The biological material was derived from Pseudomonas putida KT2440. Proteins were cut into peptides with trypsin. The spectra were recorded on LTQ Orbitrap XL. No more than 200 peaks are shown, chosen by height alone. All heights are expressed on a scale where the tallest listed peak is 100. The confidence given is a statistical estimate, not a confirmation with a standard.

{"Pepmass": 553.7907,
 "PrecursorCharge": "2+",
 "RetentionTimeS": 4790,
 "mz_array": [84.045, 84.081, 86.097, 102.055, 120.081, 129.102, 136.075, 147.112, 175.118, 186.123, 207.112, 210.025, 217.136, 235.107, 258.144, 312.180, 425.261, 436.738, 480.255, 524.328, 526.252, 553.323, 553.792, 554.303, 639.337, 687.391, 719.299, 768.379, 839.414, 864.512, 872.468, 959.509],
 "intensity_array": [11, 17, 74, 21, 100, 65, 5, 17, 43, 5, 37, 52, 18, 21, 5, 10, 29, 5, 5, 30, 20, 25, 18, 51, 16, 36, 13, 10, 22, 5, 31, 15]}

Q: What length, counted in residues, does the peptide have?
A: 9 amino acid residues.

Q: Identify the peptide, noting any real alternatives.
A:
- FSGQYVLHR (high, 99%)

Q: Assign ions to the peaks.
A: 84.045 imm(Q-NH3), 86.097 imm(L/I), 120.081 imm(F), 136.075 imm(Y), 175.118 y1, 207.112 a2, 235.107 b2, 312.180 y2, 425.261 y3, 436.738 y7++, 480.255 y8++, 524.328 y4, 553.792 precursor++, 687.391 y5, 872.468 y7, 959.509 y8